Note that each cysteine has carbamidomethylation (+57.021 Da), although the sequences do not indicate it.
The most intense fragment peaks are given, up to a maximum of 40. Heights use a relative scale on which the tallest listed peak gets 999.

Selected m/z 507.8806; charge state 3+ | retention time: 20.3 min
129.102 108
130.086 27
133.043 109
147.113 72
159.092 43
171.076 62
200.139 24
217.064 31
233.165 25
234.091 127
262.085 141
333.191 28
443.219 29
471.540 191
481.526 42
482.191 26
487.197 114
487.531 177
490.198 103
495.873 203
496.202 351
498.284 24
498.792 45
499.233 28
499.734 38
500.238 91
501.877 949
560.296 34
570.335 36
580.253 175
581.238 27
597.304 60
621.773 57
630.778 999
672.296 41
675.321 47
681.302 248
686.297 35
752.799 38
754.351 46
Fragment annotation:
mz,ion
630.778,y9^2+
501.877,parent-18^3+
681.302,y10^2+
580.253,y8^2+
262.085,b2
234.091,a2
133.043,a1
129.102,y1-18
500.238,y7^2+
147.113,y1
597.304,y4
621.773,y9-18^2+
159.092,imm W
672.296,y10-18^2+
443.219,y6^2+
333.191,y2
130.086,y1-17
Best match: CTTCNCKTYWK
Est. probability: 99%
Also possible: none
Error: -0.7 ppm; Intensity explained: 65%; Neutral mass: 1520.620 Da

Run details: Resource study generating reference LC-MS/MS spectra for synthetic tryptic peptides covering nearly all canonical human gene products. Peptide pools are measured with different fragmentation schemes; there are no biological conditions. Experimental condition: run type: standard. Fragmentation | HCD. These are synthetic peptides, not a digest.